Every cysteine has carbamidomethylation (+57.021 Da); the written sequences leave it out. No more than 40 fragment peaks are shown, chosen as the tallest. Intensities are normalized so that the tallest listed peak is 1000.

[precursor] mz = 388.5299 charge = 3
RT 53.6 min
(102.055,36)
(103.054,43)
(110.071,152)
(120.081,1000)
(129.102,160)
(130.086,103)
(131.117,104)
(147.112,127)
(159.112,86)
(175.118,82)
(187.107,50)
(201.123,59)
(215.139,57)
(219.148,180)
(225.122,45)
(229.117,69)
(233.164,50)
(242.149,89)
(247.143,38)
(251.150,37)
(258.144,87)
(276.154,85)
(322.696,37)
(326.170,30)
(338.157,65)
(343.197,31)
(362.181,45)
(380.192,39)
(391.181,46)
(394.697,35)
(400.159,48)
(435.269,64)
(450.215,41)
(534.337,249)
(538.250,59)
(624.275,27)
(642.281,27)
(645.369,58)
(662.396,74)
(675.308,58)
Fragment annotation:
y1	147.112
y2	276.154
y3	391.181
y4	538.250
y5	675.308
y5²⁺	338.157
y6²⁺	394.697
b2	247.143
y1-H2O	129.102
y1-NH3	130.086
y2-H2O	258.144
y7-H2O²⁺	450.215
a2	219.148
int(VE-CO)	201.123
int(VE)	229.117
int(IH)	251.150
int(EIH-H2O)	362.181
int(EIH)	380.192
int(HFN(deam))	400.159
imm E	102.055
imm H	110.071
imm F	120.081
Proposed sequence: FVEIHFN(deam)EK, very strong
Explained intensity: 68%
Source protein: Unconventional myosin-VI (MYO6, Q9UM54)
Location: 209-217
Taxon: Homo sapiens
Precursor neutral mass: 1162.568 Da
Order not fixed by the main ion series: F1-V2

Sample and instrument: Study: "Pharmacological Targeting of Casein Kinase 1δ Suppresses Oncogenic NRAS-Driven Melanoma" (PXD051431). Organism: Homo sapiens. Sample details: material: cells; treatment: bait: FLAG-S-USP46; extract: tandem affinity purification (anti-FLAG then S-protein). Enzymatic digestion was performed using trypsin. Tandem mass spectra were obtained on Q Exactive by means of HCD fragmentation.